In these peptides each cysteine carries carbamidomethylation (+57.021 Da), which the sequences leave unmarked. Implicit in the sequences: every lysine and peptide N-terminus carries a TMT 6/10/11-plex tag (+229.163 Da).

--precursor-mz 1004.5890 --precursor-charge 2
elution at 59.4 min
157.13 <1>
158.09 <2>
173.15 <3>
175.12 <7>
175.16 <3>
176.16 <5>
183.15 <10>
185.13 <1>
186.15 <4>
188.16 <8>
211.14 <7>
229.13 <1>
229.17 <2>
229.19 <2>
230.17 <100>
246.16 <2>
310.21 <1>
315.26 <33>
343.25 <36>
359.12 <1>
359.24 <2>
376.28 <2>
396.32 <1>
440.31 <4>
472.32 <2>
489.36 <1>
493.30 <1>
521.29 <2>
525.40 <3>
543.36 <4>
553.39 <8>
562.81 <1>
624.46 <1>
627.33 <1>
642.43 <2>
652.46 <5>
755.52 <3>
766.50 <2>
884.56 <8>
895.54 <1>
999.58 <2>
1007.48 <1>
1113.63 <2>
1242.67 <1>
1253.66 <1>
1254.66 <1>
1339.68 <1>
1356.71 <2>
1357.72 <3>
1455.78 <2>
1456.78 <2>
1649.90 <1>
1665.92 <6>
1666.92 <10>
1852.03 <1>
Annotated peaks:
int(AI-CO) 157.13
y(1)-NH3 158.09
y(1) 175.12
int(PI-CO) 183.15
int(AI) 185.13
int(PI) 211.14
y(2)-NH3 229.13
cleaved tag 230.17
y(2) 246.16
int(PIV) 310.21
a(1) 315.26
b(1) 343.25
int(END) 359.12
y(3) 359.24
b(2) 440.31
y(4) 472.32
a(3) 525.40
y(5) 543.36
b(3) 553.39
a(4) 624.46
y(6) 642.43
b(4) 652.46
y(7) 755.52
b(5) 766.50
y(8) 884.56
b(6) 895.54
y(9) 999.58
y(10) 1113.63
y(11) 1242.67
b(9) 1253.66
b(9) isotope 1254.66
y(12)-NH3 1339.68
y(12) 1356.71
y(12) isotope 1357.72
y(13) 1455.78
y(13) isotope 1456.78
y(15) 1665.92
y(15) isotope 1666.92
What it could be:
1. LPIVNENDELVAIIAR | very high, 99%
Elemental formula: C87[13C]4H155N22[15N]O27
Calculated monoisotopic mass: 2007.1567 Da
Error: +3.3 ppm
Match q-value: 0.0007
From protein: Inosine-5'-monophosphate dehydrogenase 2 (Impdh2, P24547)

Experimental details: organism=Mus musculus. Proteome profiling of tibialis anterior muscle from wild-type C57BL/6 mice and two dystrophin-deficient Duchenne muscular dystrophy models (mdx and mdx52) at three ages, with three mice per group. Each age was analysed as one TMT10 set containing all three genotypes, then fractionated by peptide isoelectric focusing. Recorded for this sample: strain: C57BL/6 background; material: tibialis anterior muscle; health: mixed: healthy and Duchenne muscular dystrophy models; time: 16 weeks of age; multiplexed genotypes: wild type, mdx, mdx52 (3 mice each); fraction: IEF fraction 29. Proteolytic enzyme: trypsin. Fragmentation: HCD; instrument: Q Exactive.